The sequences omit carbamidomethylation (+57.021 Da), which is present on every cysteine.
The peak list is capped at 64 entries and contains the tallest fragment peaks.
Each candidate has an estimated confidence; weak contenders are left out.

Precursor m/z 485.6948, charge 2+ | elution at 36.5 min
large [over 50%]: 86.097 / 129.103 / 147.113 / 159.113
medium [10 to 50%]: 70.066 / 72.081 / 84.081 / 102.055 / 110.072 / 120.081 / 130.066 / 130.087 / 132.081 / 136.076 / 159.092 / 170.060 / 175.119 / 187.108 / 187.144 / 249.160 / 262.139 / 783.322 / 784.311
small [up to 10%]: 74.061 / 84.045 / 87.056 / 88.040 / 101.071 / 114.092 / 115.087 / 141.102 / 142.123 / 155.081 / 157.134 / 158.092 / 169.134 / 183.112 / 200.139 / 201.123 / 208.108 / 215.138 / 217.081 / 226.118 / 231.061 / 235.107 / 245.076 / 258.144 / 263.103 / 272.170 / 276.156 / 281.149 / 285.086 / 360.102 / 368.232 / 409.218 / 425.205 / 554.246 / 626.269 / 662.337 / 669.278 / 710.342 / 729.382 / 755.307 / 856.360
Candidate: WDDEYDK (confidence 99%)
Matched intensity: 35%
Observed mass: 969.375 Da
Order taken from the database: none
Fragment ions: y1+ +K at 147.113, y2+ +D at 262.139, y3+ +Y at 425.205, y4+ +E at 554.246, y5+ +D at 669.278, y6+ +D at 784.311, y1-H2O+ at 129.103, y1-NH3+ at 130.087, internal DDE at 360.102, imm. E-H2O at 84.045, imm. K-NH3 at 84.081, imm. D at 88.040, imm. E at 102.055, imm. Y at 136.076, imm. W at 159.092

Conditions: Organisms in this study: Caenorhabditis elegans and Homo sapiens. The sample was digested using trypsin. Fragmentation was carried out by HCD, with Q Exactive HF as the instrument.